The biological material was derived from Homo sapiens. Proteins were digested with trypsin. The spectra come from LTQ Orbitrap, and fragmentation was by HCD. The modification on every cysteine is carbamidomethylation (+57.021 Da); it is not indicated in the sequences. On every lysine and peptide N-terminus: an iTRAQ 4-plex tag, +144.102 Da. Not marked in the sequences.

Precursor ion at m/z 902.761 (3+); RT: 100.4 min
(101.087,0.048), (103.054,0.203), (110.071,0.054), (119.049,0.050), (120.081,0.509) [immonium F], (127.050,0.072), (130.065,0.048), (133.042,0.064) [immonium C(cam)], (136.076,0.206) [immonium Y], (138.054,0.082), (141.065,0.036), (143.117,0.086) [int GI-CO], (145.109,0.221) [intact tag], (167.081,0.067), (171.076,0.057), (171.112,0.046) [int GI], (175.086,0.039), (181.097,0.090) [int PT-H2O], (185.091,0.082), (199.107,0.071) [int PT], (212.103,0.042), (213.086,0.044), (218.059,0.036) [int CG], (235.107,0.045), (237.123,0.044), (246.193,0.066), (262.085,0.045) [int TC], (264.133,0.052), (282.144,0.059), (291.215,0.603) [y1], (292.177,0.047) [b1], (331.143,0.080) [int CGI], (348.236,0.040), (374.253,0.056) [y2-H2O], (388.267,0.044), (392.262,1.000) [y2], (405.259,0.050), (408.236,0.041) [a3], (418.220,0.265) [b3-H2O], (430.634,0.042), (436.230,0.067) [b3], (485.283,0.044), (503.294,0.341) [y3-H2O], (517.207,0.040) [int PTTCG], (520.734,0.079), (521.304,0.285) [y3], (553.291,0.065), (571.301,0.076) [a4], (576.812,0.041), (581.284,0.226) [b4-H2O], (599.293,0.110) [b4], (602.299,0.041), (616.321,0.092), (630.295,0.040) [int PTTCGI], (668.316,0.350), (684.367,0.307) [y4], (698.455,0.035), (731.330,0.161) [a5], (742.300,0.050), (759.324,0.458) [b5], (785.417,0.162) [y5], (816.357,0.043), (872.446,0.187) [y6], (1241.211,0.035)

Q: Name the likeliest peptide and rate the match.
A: FGSYCPTTCGIADFLSTYQ[Deamidated]TK (very strong, 99%)

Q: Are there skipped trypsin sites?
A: None.

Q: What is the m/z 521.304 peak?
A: The peak at m/z 521.304 belongs to y3, i.e. the last 3 residues (QTK), charge 1+.

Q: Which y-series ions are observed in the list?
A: y1, y2, y3, y4, y5 and y6.

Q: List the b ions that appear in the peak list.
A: b1, b3, b4 and b5.